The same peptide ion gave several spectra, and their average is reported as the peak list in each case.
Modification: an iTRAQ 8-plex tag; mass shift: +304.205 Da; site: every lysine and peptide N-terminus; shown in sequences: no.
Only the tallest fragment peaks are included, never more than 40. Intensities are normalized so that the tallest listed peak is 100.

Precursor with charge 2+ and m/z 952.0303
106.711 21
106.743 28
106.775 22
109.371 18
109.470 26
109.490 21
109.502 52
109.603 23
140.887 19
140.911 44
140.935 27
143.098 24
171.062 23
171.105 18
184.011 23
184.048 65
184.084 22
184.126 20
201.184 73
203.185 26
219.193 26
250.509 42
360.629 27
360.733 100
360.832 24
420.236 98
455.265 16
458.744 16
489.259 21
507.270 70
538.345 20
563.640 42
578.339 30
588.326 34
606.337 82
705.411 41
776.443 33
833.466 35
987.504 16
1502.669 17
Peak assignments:
538.345 → y2+
420.236 → b1+
507.270 → b2+
606.337 → b3+
705.411 → b4+
776.443 → b5+
833.466 → b6+
489.259 → b2-H2O+
588.326 → b3-H2O+
578.339 → a3+
Likeliest peptide: DSVVAGFQWASK (prob. 0.99)
Molecular formula: C73[13C]14H135N21[15N]2O24
Theoretical neutral mass: 1902.0461 Da
From protein: Elongation factor 2 (LOS1, Q9ASR1)

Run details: Source species: Arabidopsis thaliana. Fragmentation technique: HCD.